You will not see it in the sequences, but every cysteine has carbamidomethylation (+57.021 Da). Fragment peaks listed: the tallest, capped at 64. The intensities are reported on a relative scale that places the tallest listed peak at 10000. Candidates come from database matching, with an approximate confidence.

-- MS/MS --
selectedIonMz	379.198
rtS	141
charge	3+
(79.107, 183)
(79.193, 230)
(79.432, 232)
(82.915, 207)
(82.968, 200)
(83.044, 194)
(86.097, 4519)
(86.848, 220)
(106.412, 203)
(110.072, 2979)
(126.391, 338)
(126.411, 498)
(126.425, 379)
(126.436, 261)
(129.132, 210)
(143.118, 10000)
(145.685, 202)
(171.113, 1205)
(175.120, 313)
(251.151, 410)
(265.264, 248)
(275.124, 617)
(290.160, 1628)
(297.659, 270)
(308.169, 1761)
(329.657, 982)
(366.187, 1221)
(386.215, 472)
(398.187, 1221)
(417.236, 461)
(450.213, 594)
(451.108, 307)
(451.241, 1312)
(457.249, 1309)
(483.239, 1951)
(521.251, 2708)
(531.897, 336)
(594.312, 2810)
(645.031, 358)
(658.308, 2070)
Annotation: y1 175.12 | y4 450.21 | y5 521.25 | y6 658.31 | y6++ 329.66 | y7++ 398.19 | y9++ 483.24 | b2 171.11 | b6++ 308.17 | y4-CH4SO 386.22 | y5-CH4SO 457.25 | y6-CH4SO 594.31 | y6-CH4SO++ 297.66 | y7-CH4SO++ 366.19 | y9-CH4SO++ 451.24 | a2 143.12 | IH internal 251.15 | HH internal 275.12 | Imm-L/I 86.10 | Imm-H 110.07
Assignment: GLGIHHAGM(ox)AR
Confidence in the match: 99%
Chemical formula: C47H78N18O13S
Monoisotopic mass: 1134.5716 Da
Share of listed intensity explained: 85%
Cleavages seen: 6 of 10
Taxon: Sordaria macrospora
Residues whose order the peaks leave open: G1-L2, G3-I4, G8-A10

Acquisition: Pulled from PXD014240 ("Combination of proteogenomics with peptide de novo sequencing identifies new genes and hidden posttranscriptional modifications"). Species: Sordaria macrospora. Digestion was done with trypsin.